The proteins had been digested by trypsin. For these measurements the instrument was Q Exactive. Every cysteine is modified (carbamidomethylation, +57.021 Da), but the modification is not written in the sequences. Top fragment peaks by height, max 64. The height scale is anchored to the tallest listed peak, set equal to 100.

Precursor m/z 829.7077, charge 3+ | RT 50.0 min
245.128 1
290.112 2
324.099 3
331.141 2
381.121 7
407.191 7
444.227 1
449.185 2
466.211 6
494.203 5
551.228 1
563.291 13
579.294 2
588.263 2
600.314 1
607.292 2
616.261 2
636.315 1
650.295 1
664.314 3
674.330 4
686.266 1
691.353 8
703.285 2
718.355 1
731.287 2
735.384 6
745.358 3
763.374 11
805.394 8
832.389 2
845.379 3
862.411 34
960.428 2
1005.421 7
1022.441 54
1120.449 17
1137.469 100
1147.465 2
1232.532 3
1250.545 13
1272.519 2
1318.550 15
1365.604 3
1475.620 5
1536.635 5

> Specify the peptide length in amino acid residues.
The peptide has 23 residues.

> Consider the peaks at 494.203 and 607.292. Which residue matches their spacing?
Taking the difference yields 113.089, in agreement with leucine or isoleucine (L/I), residue mass 113.084.

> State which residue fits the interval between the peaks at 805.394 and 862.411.
The gap amounts to 57.017; the matching residue is glycine (G) at residue mass 57.021.

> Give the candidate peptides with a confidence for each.
1. YCGILGVSTGDNLDCGNQRPFGS (very high)

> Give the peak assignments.
- int PF, 245.13
- b_2, 324.10
- int CGI, 331.14
- b_3, 381.12
- y_4, 407.19
- int CGIL, 444.23
- a_4, 466.21
- b_4, 494.20
- y_5, 563.29
- a_5, 579.29
- b_5, 607.29
- a_6, 636.32
- b_6, 664.31
- y_6-NH3, 674.33
- y_6, 691.35
- a_7, 735.38
- b_7-H2O, 745.36
- b_7, 763.37
- y_7, 805.39
- b_8-H2O, 832.39
- y_8-NH3, 845.38
- y_8, 862.41
- y_9-NH3, 1005.42
- y_9, 1022.44
- y_10-NH3, 1120.45
- y_10, 1137.47
- y_11-H2O, 1232.53
- y_11, 1250.55
- y_14, 1536.64

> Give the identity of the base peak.
The signal at m/z 1137.469 corresponds to y_10, namely the last 10 residues (DCGNQRPFGS), charge 1+.

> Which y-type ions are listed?
y4, y5, y6, y7, y8, y9, y10, y11 and y14.